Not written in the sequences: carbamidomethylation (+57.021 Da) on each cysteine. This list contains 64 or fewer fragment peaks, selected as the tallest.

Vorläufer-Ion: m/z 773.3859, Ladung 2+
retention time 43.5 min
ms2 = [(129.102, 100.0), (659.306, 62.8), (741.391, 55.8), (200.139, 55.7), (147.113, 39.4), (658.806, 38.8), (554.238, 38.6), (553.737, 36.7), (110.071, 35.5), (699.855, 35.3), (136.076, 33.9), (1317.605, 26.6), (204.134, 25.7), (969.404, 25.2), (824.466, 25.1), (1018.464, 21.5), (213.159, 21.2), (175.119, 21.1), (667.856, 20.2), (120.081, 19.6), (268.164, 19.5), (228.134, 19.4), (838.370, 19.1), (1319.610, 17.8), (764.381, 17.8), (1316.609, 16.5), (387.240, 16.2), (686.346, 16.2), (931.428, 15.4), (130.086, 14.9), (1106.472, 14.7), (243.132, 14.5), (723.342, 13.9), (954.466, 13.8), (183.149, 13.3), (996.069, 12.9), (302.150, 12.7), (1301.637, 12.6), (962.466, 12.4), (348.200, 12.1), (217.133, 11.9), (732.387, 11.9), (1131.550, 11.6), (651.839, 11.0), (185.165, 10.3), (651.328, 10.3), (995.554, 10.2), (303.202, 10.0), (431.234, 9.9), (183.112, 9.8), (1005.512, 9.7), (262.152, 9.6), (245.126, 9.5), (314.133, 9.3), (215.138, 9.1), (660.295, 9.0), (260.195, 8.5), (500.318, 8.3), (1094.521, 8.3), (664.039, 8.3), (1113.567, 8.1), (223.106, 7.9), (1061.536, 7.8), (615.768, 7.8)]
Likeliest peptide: FPGLLSHQESM[Oxidation]VGK, probable, 90%
Chemical formula: C68H108N18O21S | Monoisotopic mass: 1544.7657 Da | Precursor mass error: -5.5 ppm | Intensity explained: 39% | Backbone bonds with an ion: 9 of 13 | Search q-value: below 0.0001 | Source protein: Large ribosomal subunit protein uL1 (100115429, A0A7M7GFF0) | Location: 134-147 | Order not shown by the fragments: H7-M11
Ions assigned: imm H 110.071, imm F 120.081, y1-H2O 129.102, y1-NH3 130.086, y1 147.113, y2 204.134, a2 217.133, b2 245.126, int PGL 268.164, b3 302.150, y3 303.202, y12++ 651.328, y13-CH4SO++ 667.856, y13++ 699.855, p-CH4SO++ 741.391, p-H2O++ 764.381, y8 931.428, y9-CH4SO 954.466, y9 1018.464, y10 1131.550

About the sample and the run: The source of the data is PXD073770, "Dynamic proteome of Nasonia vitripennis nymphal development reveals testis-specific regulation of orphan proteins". Sample source (organism): Nasonia vitripennis. Protein cleavage by trypsin. Instrument: Q Exactive HF.